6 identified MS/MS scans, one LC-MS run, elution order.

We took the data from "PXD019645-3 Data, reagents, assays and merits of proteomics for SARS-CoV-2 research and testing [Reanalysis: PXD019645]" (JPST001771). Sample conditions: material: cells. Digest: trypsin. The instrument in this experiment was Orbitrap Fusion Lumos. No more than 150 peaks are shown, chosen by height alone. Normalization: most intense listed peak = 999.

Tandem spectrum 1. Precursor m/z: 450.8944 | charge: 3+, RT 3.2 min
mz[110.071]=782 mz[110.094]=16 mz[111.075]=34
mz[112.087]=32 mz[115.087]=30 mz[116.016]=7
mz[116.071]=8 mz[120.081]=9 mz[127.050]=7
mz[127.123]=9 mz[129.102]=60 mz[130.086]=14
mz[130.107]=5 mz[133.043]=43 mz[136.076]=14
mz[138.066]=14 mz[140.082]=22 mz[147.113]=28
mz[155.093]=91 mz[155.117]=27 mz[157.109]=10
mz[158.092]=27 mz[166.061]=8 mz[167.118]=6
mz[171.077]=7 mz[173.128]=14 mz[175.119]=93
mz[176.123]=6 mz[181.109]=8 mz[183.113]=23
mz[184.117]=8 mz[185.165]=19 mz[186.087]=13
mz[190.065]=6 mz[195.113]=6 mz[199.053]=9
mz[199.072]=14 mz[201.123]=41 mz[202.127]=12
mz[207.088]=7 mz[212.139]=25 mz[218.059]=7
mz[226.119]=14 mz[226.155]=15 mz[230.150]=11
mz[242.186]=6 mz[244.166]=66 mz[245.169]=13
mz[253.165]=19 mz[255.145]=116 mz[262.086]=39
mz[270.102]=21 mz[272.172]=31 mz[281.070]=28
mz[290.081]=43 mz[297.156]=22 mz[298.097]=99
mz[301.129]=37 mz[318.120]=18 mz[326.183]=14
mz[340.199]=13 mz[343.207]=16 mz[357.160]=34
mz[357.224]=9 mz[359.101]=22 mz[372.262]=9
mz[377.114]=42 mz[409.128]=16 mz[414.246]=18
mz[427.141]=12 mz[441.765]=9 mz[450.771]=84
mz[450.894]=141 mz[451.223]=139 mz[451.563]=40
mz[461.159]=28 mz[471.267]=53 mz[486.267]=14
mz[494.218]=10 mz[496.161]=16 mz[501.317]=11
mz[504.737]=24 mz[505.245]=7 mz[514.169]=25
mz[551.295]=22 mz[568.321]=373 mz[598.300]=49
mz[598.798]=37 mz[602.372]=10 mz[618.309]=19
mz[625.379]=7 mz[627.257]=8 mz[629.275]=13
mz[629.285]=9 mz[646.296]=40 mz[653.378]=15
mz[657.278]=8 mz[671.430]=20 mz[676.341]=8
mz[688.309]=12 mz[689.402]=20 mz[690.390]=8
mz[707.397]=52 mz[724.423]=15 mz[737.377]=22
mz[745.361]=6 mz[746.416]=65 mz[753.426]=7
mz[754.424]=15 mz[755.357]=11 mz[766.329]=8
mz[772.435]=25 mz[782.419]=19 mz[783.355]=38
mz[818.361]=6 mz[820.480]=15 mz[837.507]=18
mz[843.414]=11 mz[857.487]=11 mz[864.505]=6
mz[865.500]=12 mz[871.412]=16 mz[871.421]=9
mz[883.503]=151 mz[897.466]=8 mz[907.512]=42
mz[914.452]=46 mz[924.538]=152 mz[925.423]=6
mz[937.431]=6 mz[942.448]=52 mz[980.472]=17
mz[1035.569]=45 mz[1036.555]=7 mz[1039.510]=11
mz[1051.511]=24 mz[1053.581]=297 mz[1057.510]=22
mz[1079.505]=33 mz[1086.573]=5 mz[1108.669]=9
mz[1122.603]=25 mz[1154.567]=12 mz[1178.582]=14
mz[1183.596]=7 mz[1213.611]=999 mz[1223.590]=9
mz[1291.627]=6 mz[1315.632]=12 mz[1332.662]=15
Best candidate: HC[+57.0215]ESLRPGAAPR, probability 99%
Elemental formula: C55H91N21O17S
Cleavages seen: 11 of 11
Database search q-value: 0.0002
Residues the ladder does not order: none
Peaks accounted for: 175.119 [y1], 272.172 [y2], 343.207 [y3], 414.246 [y4], 471.267 [y5], 568.321 [y6], 724.423 [y7], 837.507 [y8], 924.538 [y9], 1053.581 [y10], 1213.611 [y11], 298.097 [b2], 427.141 [b3], 514.169 [b4], 627.257 [b5], 783.355 [b6], 937.431 [b8], 504.737 [b9^2+], 1079.505 [b10], 157.109 [y1-H2O], 158.092 [y1-NH3], 255.145 [y2-NH3], 326.183 [y3-NH3], 551.295 [y6-NH3], 707.397 [y7-NH3], 820.480 [y8-NH3], 907.512 [y9-NH3], 1035.569 [y10-H2O], 1036.555 [y10-NH3], 598.300 [y11-H2O^2+], 409.128 [b3-H2O], 496.161 [b4-H2O], 766.329 [b6-NH3], 270.102 [a2], 755.357 [a6], 1051.511 [a10], 450.894 [p^3+], 173.128 [internal SL-CO], 183.113 [internal SL-H2O], 201.123 [internal SL], 226.119 [internal PGA], 262.086 [internal C[+57.0215]E-CO], 290.081 [internal C[+57.0215]E], 297.156 [internal PGAA], 357.224 [internal SLR], 359.101 [internal C[+57.0215]ES-H2O], 377.114 [internal C[+57.0215]ES], 486.267 [internal ESLR], 110.071 [immonium H], 112.087 [immonium R-NH3], 133.043 [immonium C(cam)], 111.075 [immonium H isotope], 176.123 [y1 isotope], 184.117 [internal SL-H2O isotope], 202.127 [internal SL isotope], 598.798 [y11-H2O^2+ isotope]

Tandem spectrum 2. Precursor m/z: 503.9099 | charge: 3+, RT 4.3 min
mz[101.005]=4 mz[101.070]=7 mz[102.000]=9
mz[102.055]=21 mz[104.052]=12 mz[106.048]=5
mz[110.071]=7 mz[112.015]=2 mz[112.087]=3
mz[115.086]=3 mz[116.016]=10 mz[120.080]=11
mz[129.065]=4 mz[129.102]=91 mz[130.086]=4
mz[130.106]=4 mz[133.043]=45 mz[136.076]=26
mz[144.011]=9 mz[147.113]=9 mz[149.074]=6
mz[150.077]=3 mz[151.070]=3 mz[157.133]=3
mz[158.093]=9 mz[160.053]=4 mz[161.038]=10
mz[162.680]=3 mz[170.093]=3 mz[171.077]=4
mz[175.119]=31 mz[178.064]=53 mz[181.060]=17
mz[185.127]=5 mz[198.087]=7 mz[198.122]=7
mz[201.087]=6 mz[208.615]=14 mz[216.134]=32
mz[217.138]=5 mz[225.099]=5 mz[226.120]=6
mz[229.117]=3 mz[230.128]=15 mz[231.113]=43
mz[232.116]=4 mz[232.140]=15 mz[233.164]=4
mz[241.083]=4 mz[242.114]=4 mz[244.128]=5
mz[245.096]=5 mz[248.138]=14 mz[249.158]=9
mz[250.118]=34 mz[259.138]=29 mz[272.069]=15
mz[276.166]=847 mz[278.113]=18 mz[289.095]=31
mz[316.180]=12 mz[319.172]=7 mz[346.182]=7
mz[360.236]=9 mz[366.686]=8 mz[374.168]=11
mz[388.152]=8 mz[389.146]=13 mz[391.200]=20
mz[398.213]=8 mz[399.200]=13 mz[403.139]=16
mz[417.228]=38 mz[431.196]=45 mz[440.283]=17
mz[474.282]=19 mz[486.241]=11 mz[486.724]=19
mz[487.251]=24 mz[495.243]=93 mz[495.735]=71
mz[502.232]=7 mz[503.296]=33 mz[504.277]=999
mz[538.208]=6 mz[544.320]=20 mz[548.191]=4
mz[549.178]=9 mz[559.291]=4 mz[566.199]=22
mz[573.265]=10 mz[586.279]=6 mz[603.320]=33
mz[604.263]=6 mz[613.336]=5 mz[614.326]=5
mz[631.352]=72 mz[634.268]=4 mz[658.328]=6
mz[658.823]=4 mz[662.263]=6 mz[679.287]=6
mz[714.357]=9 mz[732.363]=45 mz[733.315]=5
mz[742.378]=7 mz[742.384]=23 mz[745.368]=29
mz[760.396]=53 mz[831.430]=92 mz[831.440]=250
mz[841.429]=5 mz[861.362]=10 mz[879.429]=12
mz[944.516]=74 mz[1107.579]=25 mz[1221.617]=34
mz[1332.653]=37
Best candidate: C[+57.0215]QNYLAESKPSGR, probability 99%
Elemental formula: C62H100N20O22S
Cleavages seen: 11 of 12
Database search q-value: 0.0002
Residues the ladder does not order: C1-Q2
Peaks accounted for: 175.119 [y1], 232.140 [y2], 319.172 [y3], 208.615 [y4^2+], 544.320 [y5], 631.352 [y6], 316.180 [y6^2+], 760.396 [y7], 831.430 [y8], 944.516 [y9], 1107.579 [y10], 1221.617 [y11], 289.095 [b2], 403.139 [b3], 566.199 [b4], 679.287 [b5], 158.093 [y1-NH3], 398.213 [y4-H2O], 399.200 [y4-NH3], 613.336 [y6-H2O], 614.326 [y6-NH3], 742.384 [y7-H2O], 1332.653 [y12-NH3], 272.069 [b2-NH3], 548.191 [b4-H2O], 549.178 [b4-NH3], 662.263 [b5-NH3], 861.362 [b7-H2O], 133.043 [a1], 538.208 [a4], 242.114 [internal PSG], 391.200 [internal NYL], 101.070 [immonium Q], 102.055 [immonium E], 112.087 [immonium R-NH3], 136.076 [immonium Y]

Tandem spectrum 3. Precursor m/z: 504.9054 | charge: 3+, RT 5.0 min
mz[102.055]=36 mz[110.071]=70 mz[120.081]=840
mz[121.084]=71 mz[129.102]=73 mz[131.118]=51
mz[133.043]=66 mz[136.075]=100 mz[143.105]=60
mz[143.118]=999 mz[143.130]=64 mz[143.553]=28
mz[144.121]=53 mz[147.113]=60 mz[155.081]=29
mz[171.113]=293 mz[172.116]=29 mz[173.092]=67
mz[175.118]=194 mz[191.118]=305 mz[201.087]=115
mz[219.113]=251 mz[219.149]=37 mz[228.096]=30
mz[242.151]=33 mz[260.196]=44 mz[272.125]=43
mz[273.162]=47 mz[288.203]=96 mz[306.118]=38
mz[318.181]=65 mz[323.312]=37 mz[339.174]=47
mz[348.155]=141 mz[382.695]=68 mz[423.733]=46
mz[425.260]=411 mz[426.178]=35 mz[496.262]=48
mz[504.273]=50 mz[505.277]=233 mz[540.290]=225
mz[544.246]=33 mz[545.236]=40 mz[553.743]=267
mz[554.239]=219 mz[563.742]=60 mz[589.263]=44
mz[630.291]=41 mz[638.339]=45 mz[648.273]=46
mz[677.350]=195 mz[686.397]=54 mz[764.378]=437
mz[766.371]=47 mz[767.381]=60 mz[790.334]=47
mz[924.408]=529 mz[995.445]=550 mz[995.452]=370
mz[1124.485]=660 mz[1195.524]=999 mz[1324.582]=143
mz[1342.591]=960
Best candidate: AVFAEAC[+57.0215]SHDHLR, probability 99%
Elemental formula: C64H97N21O20S
Cleavages seen: 11 of 12
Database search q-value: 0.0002
Residues the ladder does not order: A1-V2
Peaks accounted for: 175.118 [y1], 288.203 [y2], 425.260 [y3], 540.290 [y4], 677.350 [y5], 339.174 [y5^2+], 764.378 [y6], 382.695 [y6^2+], 924.408 [y7], 995.445 [y8], 1124.485 [y9], 1195.524 [y10], 1342.591 [y11], 171.113 [b2], 318.181 [b3], 553.743 [y9-H2O^2+], 589.263 [y10-H2O^2+], 1324.582 [y11-H2O], 143.118 [a2], 173.092 [internal AE-CO], 191.118 [internal FA-CO], 201.087 [internal AE], 219.113 [internal FA], 272.125 [internal AEA], 348.155 [internal FAE], 102.055 [immonium E], 110.071 [immonium H], 120.081 [immonium F], 133.043 [immonium C(cam)], 121.084 [immonium F isotope], 144.121 [a2 isotope], 172.116 [b2 isotope]

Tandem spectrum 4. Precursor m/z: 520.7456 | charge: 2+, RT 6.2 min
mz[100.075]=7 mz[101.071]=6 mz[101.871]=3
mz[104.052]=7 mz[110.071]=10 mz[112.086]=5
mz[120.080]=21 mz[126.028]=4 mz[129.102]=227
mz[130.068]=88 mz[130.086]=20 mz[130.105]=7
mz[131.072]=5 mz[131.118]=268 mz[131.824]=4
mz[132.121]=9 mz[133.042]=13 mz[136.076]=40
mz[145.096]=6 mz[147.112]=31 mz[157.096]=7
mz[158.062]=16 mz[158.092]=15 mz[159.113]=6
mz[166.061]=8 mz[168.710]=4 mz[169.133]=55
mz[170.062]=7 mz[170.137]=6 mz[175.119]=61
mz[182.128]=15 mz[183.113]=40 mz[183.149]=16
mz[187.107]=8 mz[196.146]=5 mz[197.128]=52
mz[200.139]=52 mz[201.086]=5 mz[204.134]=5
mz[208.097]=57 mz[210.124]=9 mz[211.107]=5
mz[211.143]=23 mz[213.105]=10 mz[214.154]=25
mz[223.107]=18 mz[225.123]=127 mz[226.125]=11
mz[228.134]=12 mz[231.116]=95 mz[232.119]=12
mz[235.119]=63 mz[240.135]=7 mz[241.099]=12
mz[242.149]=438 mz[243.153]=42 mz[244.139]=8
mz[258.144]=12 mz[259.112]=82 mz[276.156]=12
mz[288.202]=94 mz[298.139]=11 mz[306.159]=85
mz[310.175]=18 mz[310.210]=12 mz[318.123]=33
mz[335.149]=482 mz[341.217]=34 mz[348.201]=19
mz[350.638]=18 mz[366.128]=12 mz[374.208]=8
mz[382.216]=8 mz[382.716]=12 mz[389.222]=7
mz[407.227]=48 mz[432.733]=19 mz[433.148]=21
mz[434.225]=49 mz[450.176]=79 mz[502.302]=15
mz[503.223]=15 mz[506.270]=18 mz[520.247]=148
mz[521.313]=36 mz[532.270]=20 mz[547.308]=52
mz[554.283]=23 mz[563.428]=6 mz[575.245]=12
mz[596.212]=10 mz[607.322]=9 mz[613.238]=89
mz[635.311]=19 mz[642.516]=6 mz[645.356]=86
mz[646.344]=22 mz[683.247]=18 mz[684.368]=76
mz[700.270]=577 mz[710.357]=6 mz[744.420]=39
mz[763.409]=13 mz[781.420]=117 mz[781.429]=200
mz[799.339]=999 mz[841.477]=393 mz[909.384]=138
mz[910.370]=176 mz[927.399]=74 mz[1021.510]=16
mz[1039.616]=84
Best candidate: LQVSYDC[+57.0215]R, probability 99%
Elemental formula: C43H69N13O15S
Cleavages seen: 7 of 7
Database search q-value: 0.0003
Residues the ladder does not order: none
Peaks accounted for: 175.119 [y1], 335.149 [y2], 450.176 [y3], 613.238 [y4], 700.270 [y5], 350.638 [y5^2+], 799.339 [y6], 927.399 [y7], 242.149 [b2], 341.217 [b3], 158.092 [y1-NH3], 318.123 [y2-NH3], 433.148 [y3-NH3], 596.212 [y4-NH3], 683.247 [y5-NH3], 909.384 [y7-H2O], 910.370 [y7-NH3], 225.123 [b2-NH3], 214.154 [a2], 159.113 [internal VS-CO], 187.107 [internal VS], 200.139 [internal QV-CO], 228.134 [internal QV], 366.128 [internal SYD], 101.071 [immonium Q], 112.086 [immonium R-NH3], 133.042 [immonium C(cam)], 136.076 [immonium Y], 226.125 [b2-NH3 isotope], 243.153 [b2 isotope]

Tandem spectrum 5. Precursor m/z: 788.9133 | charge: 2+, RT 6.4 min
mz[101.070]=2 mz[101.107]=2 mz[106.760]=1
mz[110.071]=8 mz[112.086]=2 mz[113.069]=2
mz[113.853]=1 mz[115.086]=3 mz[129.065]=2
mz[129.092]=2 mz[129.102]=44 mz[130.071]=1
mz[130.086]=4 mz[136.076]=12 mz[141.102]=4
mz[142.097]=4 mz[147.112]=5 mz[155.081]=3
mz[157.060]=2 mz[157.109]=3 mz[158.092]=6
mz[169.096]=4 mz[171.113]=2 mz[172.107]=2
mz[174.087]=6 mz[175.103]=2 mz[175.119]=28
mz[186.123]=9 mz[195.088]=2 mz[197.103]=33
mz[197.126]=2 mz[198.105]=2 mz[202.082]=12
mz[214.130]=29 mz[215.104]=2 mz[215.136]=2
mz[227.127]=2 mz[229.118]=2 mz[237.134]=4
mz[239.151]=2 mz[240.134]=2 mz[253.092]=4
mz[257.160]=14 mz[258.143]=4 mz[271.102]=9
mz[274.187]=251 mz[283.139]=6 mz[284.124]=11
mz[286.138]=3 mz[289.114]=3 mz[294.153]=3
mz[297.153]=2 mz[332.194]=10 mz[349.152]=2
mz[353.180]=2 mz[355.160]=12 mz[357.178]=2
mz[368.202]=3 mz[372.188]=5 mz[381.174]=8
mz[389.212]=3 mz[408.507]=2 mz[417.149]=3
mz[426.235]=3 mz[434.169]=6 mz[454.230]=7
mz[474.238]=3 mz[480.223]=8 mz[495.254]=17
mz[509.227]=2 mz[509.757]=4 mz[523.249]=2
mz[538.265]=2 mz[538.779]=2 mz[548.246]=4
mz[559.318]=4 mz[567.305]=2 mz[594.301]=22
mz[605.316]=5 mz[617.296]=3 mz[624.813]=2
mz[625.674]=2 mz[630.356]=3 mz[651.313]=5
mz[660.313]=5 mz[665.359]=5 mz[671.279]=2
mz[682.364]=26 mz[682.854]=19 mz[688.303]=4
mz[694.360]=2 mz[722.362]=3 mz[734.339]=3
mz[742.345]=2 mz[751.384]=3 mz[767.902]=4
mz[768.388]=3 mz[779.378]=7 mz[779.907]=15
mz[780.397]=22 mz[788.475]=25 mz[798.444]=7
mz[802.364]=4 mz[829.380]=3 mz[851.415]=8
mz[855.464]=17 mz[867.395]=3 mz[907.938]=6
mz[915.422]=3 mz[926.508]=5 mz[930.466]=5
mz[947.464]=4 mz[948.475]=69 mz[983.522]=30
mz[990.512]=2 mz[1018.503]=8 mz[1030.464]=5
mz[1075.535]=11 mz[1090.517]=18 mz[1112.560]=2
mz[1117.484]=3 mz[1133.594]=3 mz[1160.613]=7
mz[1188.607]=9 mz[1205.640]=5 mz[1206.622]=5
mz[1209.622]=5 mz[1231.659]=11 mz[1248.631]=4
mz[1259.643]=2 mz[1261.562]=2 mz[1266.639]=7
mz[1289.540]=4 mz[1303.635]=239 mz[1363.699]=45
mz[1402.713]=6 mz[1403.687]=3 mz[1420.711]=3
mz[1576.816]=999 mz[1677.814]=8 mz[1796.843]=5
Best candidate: GRPGPEGAGPAAGLDVR, probability 90%
Elemental formula: C66H109N23O22
Cleavages seen: 14 of 16
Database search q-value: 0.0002
Residues the ladder does not order: G1-R2, P10-A11
Peaks accounted for: 175.119 [y1], 274.187 [y2], 389.212 [y3], 559.318 [y5], 630.356 [y6], 798.444 [y8], 855.464 [y9], 926.508 [y10], 983.522 [y11], 1112.560 [y12], 1209.622 [y13], 605.316 [y13^2+], 1266.639 [y14], 1363.699 [y15], 682.364 [y15^2+], 214.130 [b2], 368.202 [b4], 594.301 [b6], 651.313 [b7], 722.362 [b8], 779.378 [b9], 947.464 [b11], 474.238 [b11^2+], 1018.503 [b12], 509.757 [b12^2+], 1075.535 [b13], 538.265 [b13^2+], 1188.607 [b14], 1303.635 [b15], 1402.713 [b16], 157.109 [y1-H2O], 158.092 [y1-NH3], 257.160 [y2-NH3], 372.188 [y3-NH3], 1248.631 [y14-H2O], 624.813 [y14-H2O^2+], 751.384 [y16-H2O^2+], 197.103 [b2-NH3], 294.153 [b3-NH3], 694.360 [a8], 990.512 [a12], 1160.613 [a14], 779.907 [p-H2O^2+], 780.397 [p-NH3^2+], 1576.816 [p], 240.134 [internal PAA], 283.139 [internal GAGP], 284.124 [internal GPE], 286.138 [internal GLD], 355.160 [internal PEGA], 357.178 [internal AGLD], 381.174 [internal PGPE], 112.086 [immonium R-NH3], 198.105 [b2-NH3 isotope]

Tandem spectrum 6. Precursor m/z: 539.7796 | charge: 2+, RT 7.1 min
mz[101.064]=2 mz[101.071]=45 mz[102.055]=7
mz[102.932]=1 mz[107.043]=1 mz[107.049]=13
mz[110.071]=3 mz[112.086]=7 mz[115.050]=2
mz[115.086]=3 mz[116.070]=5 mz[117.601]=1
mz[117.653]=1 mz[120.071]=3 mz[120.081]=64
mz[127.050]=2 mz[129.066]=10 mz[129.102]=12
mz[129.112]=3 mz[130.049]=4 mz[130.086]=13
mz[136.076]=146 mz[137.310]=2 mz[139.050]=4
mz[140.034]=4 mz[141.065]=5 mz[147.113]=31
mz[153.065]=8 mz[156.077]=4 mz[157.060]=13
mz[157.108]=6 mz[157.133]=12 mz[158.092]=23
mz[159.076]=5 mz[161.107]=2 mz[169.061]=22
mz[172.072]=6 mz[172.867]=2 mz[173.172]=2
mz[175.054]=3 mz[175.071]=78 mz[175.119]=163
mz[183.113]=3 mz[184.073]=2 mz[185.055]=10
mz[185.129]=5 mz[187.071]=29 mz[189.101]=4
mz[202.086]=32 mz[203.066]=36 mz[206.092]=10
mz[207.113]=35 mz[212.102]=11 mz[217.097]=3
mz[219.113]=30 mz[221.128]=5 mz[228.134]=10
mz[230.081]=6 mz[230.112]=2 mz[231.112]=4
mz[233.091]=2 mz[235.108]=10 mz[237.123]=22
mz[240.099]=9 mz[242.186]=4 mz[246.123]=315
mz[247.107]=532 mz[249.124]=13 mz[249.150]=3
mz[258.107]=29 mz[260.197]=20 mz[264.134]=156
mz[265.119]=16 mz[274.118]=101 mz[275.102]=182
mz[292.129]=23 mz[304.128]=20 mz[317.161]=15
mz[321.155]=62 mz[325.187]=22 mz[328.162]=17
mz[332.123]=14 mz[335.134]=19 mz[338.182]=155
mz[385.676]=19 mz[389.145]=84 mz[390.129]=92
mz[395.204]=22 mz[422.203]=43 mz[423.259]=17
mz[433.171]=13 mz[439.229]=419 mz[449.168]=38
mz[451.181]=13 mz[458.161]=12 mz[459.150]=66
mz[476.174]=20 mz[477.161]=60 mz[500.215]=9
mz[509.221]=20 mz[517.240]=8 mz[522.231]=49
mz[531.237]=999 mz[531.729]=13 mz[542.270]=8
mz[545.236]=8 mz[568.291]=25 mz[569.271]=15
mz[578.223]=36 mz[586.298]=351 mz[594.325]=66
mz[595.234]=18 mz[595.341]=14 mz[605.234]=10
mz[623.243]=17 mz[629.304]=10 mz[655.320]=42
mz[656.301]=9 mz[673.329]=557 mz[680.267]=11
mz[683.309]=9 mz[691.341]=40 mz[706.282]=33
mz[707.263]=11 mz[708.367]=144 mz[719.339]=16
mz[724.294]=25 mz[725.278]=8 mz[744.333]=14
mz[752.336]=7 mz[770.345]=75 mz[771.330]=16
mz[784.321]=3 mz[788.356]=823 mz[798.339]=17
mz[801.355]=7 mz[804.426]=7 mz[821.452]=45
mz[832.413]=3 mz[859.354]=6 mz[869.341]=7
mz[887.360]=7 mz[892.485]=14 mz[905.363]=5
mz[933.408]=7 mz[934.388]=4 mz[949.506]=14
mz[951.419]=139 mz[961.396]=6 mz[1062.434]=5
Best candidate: EGALNGNYLK, probability 90%
Elemental formula: C47H75N13O16
Cleavages seen: 8 of 9
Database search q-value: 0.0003
Residues the ladder does not order: G6-N7
Peaks accounted for: 147.113 [y1], 260.197 [y2], 423.259 [y3], 594.325 [y5], 708.367 [y6], 821.452 [y7], 892.485 [y8], 949.506 [y9], 187.071 [b2], 258.107 [b3], 656.301 [b7], 129.102 [y1-H2O], 130.086 [y1-NH3], 242.186 [y2-H2O], 691.341 [y6-NH3], 804.426 [y7-NH3], 169.061 [b2-H2O], 240.099 [b3-H2O], 801.355 [b8-H2O], 102.055 [a1], 159.076 [a2], 230.112 [a3], 136.076 [immonium Y]